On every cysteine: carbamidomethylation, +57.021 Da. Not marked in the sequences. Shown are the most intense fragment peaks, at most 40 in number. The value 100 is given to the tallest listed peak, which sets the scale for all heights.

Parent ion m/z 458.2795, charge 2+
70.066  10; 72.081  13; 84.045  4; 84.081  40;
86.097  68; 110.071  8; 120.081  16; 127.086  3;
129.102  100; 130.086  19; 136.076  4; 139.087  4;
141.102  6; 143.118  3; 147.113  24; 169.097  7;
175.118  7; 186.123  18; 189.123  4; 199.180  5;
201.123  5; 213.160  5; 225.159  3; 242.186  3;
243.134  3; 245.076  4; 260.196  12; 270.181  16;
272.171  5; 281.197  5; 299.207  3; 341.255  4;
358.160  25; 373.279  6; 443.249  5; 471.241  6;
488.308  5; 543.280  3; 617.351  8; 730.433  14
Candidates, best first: {"KDIADLLK": "toss-up, 45%", "KDIADLIK": "toss-up, 45%"}
Precursor neutral mass: 914.544 Da
Ions assigned for the leading candidate:
70.066  10 (?); 72.081  13 (?); 84.045  4 (?); 84.081  40 (K-NH3 immonium);
86.097  68 (L/I immonium); 110.071  8 (?); 120.081  16 (?); 127.086  3 (?);
129.102  100 (y1-H2O); 130.086  19 (y1-NH3); 136.076  4 (?); 139.087  4 (?);
141.102  6 (?); 143.118  3 (?); 147.113  24 (y1); 169.097  7 (?);
175.118  7 (?); 186.123  18 (?); 189.123  4 (?); 199.180  5 (?);
201.123  5 (?); 213.160  5 (?); 225.159  3 (?); 242.186  3 (y2-H2O);
243.134  3 (?); 245.076  4 (?); 260.196  12 (y2); 270.181  16 (?);
272.171  5 (?); 281.197  5 (?); 299.207  3 (?); 341.255  4 (?);
358.160  25 (?); 373.279  6 (y3); 443.249  5 (?); 471.241  6 (?);
488.308  5 (y4); 543.280  3 (b5); 617.351  8 (?); 730.433  14 (?)

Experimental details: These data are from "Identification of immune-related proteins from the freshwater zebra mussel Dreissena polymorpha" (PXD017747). The sample originates from Dreissena polymorpha. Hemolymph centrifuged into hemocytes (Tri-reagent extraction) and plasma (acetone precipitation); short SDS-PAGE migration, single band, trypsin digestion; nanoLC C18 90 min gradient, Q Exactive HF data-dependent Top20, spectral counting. Cleavage enzyme: trypsin. Run on Q Exactive HF.